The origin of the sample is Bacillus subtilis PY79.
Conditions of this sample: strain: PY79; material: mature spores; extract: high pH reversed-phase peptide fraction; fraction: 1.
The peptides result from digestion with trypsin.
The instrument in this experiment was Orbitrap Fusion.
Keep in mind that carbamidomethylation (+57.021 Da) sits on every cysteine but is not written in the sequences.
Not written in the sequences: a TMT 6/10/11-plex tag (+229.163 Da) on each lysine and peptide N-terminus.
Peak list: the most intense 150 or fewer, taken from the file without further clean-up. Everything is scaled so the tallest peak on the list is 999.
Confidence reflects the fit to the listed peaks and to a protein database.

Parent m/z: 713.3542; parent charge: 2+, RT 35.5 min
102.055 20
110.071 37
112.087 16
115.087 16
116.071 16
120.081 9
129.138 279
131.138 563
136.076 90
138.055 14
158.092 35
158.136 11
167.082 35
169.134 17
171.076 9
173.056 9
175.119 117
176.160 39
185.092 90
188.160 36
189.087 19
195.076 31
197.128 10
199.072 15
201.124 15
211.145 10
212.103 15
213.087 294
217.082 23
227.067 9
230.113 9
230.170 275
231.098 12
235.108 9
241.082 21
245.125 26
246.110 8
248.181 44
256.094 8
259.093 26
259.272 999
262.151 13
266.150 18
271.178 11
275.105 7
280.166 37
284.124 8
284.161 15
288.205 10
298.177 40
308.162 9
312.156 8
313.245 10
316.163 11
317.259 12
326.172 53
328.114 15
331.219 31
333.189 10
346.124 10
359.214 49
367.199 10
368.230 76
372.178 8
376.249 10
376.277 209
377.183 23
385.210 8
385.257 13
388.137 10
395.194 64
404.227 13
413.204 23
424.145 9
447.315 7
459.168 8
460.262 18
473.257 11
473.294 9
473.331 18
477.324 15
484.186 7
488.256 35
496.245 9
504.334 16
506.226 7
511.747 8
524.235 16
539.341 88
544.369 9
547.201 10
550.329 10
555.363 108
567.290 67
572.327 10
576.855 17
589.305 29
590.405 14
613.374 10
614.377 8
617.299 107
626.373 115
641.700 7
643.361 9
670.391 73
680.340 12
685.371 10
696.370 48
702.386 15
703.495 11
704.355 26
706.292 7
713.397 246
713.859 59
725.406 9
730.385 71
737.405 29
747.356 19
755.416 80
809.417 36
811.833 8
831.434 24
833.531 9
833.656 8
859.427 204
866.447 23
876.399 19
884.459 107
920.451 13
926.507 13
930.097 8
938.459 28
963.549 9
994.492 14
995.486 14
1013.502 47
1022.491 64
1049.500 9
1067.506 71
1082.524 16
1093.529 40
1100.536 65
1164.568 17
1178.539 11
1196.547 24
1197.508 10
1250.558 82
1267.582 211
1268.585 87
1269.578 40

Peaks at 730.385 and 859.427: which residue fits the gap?
Gap of 129.042 observed, consistent with residue mass 129.043 for glutamate (E).

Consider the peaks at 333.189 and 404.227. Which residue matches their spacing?
The difference is 71.038, which corresponds to alanine (A), residue mass 71.037.

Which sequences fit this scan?
EEEIEYAASR
Confidence: secure, 99%
Other candidates: none found

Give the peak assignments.
175.119 → y1
262.151 → y2
333.189 → y3
404.227 → y4
567.290 → y5
809.417 → y7
938.459 → y8
1067.506 → y9
359.214 → b1
488.256 → b2
617.299 → b3
730.385 → b4
859.427 → b5
1022.491 → b6
1093.529 → b7
1164.568 → b8
158.092 → y1-NH3
245.125 → y2-NH3
316.163 → y3-NH3
920.451 → y8-H2O
1049.500 → y9-H2O
331.219 → a1
460.262 → a2
589.305 → a3
702.386 → a4
831.434 → a5
994.492 → a6
704.355 → precursor-H2O^2
212.103 → internal AAS-H2O
230.113 → internal AAS
372.178 → internal EEI
102.055 → E immonium
112.087 → R-NH3 immonium
136.076 → Y immonium
230.170 → tag ion
129.138 → reporter ion
131.138 → reporter ion

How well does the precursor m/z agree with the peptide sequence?
That is an error of -3.4 ppm, since the calculated m/z is 713.3566.

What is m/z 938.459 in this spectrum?
m/z 938.459 is identified as y8, representing the last 8 residues (EIEYAASR), charge 1+.

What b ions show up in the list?
b1, b2, b3, b4, b5, b6, b7 and b8.